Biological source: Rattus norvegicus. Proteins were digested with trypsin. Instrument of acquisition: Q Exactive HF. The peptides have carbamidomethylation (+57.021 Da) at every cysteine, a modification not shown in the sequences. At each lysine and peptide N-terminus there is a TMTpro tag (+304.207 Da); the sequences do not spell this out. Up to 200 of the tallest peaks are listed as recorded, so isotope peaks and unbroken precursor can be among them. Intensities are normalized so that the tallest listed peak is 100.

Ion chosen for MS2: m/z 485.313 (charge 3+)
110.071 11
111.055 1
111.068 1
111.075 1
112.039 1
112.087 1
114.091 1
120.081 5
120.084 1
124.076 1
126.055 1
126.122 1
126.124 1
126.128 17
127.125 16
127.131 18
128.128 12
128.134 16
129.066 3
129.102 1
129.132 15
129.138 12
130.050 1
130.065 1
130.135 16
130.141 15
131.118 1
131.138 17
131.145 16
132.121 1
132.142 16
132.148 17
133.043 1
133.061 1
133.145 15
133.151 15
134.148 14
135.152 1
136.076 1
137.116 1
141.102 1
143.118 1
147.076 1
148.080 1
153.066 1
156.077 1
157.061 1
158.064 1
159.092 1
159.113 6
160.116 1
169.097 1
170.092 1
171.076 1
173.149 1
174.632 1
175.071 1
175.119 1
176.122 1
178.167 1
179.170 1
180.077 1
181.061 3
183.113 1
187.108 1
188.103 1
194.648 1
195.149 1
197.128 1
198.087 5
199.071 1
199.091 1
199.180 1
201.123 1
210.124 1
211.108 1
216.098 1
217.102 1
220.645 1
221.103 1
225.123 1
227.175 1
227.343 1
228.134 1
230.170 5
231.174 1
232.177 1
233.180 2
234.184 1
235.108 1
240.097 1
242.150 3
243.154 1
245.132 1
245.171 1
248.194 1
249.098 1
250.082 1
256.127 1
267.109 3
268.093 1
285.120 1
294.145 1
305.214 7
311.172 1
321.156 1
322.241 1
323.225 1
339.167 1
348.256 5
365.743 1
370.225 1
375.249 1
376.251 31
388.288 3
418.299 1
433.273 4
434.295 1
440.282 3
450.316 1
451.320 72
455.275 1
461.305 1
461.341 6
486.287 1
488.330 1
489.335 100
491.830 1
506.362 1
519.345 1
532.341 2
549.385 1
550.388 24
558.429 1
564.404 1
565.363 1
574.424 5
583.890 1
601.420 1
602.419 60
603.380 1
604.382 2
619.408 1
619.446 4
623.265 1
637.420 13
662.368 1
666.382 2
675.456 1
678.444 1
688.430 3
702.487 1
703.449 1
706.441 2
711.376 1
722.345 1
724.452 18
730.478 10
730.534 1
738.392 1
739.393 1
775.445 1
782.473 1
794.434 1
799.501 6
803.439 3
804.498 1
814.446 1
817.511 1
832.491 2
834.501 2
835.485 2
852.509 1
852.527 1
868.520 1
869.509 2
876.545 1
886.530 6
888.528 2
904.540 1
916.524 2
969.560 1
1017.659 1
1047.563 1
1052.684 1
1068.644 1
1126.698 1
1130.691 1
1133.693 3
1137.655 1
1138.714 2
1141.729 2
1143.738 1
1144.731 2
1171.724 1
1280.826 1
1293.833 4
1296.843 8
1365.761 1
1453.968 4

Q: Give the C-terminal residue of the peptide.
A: Lysine, written K.

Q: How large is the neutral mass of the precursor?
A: It comes to 1452.917 Da, via (m/z − 1.00728) × 3.

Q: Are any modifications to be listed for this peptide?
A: The answer is no.

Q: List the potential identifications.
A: {"ALLQSSVK": 0.99}

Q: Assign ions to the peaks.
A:
- reporter, 126.122
- reporter, 126.124
- reporter, 126.128
- reporter, 127.125
- reporter, 127.131
- reporter, 128.128
- reporter, 128.134
- reporter, 129.132
- reporter, 129.138
- reporter, 130.135
- reporter, 130.141
- reporter, 131.138
- reporter, 131.145
- reporter, 132.142
- reporter, 132.148
- reporter, 133.145
- reporter, 133.151
- reporter, 134.148
- reporter, 135.152
- int. SS-CO, 147.076
- int. SS-CO+i, 148.080
- int. SS-H2O, 157.061
- int. SS-H2O+i, 158.064
- int. SV-CO, 159.113
- int. SV-CO+i, 160.116
- int. SV-H2O, 169.097
- int. SS, 175.071
- int. SV, 187.108
- int. QS-CO, 188.103
- int. QS-H2O, 198.087
- int. QS-H2O+i, 199.091
- int. LL-CO, 199.180
- int. QS, 216.098
- int. QS+i, 217.102
- int. LL, 227.175
- int. LQ, 242.150
- int. LQ+i, 243.154
- intact tag, 305.214
- a1, 348.256
- b1, 376.251
- y1-NH3, 434.295
- y1, 451.320
- a2, 461.341
- b2, 489.335
- y2, 550.388
- a3, 574.424
- b3, 602.419
- y3-H2O, 619.408
- y3, 637.420
- a4, 702.487
- y4-H2O, 706.441
- y4, 724.452
- b4, 730.478
- b5-H2O, 799.501
- b5, 817.511
- y5-H2O, 834.501
- y5-NH3, 835.485
- y5, 852.509
- a6, 876.545
- b6-H2O, 886.530
- b6, 904.540

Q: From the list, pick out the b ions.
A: b1, b2, b3, b4, b5 and b6.

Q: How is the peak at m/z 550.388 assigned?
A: m/z 550.388 is y2: the last 2 residues (VK), charge 1+.

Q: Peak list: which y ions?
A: y1, y2, y3, y4 and y5.

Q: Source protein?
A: Coiled-coil domain-containing protein 91 (Ccdc91, Q6AY97), residues 220 to 227; it is shared, with other genes numbering 1.